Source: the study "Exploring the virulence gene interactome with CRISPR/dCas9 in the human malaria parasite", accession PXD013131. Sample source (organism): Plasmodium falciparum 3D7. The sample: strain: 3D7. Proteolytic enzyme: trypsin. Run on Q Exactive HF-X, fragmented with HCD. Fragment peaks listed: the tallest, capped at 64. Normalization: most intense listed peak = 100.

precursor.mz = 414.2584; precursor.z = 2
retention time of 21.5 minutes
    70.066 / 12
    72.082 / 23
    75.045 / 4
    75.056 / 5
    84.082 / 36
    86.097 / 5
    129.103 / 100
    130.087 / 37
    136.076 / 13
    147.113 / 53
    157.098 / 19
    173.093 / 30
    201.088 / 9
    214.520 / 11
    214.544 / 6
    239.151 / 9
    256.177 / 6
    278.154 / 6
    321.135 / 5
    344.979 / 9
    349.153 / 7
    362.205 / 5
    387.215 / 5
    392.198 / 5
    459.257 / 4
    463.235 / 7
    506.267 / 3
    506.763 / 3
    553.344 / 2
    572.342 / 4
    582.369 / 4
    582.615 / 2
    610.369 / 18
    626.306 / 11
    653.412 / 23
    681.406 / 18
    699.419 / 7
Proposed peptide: VRLPSGAK
Match confidence: near certain
PTMs: none | Molecular formula: C36H66N12O10 | Calculated mass: 826.5025 Da | Matched intensity: 74% | Bonds covered: 6 of 7 | Protein's organism: Plasmodium falciparum | Residues whose order the peaks leave open: V1-R2
Fragment matches: 70.07: P immonium, 72.08: V immonium, 84.08: K-NH3 immonium, 86.10: L/I immonium, 129.10: y1-H2O+, 130.09: y1-NH3+, 147.11: y1+, 173.09: y4-NH3++, 239.15: b2-NH3+, 256.18: b2+, 362.21: y4+, 459.26: y5+, 553.34: b5+, 572.34: y6+, 582.37: a6+, 610.37: b6+, 653.41: a7+, 681.41: b7+